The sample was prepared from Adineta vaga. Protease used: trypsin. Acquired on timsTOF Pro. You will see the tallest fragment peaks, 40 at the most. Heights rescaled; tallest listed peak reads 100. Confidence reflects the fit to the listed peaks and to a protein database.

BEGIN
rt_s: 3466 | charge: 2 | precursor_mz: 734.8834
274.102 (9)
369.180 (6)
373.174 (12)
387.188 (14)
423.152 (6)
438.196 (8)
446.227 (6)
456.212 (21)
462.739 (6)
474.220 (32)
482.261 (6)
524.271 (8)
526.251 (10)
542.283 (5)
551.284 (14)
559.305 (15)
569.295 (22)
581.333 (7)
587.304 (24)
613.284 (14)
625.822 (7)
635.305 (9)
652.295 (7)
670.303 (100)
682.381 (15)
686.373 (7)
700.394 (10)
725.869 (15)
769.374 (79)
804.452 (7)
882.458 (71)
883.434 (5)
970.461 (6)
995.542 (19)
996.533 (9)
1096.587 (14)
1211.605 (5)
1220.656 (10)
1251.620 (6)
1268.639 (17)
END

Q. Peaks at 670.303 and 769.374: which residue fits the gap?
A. For a gap of 99.071, the match is valine (V), with residue mass 99.068.

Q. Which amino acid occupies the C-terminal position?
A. Residue: lysine (K).

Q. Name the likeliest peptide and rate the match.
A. SLGDTILVGSYDTK (99%)

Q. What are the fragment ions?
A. 274.10 [internal GDT]; 373.17 [b4]; 387.19 [internal LGDT]; 423.15 [internal GSYD]; 446.23 [a5]; 456.21 [b5-H2O]; 474.22 [b5]; 526.25 [y4]; 559.31 [a6]; 569.30 [b6-H2O]; 587.30 [b6]; 613.28 [y5]; 625.82 [y12-H2O(2+)]; 652.30 [y6-H2O]; 670.30 [y6]; 682.38 [b7-H2O]; 700.39 [b7]; 725.87 [p-H2O(2+)]; 769.37 [y7]; 882.46 [y8]; 995.54 [y9]; 1096.59 [y10]; 1251.62 [y12-NH3]; 1268.64 [y12]

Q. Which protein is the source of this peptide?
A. Ribosome biogenesis protein WDR12 homolog (IZO911_LOCUS16629, A0A818HRV3, Adineta steineri), residues 112 to 125 (shared; other genes: 4).

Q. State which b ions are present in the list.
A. b4, b5, b6 and b7.

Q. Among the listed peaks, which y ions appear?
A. y4, y5, y6, y7, y8, y9, y10 and y12.

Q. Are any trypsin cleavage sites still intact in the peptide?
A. No missed sites.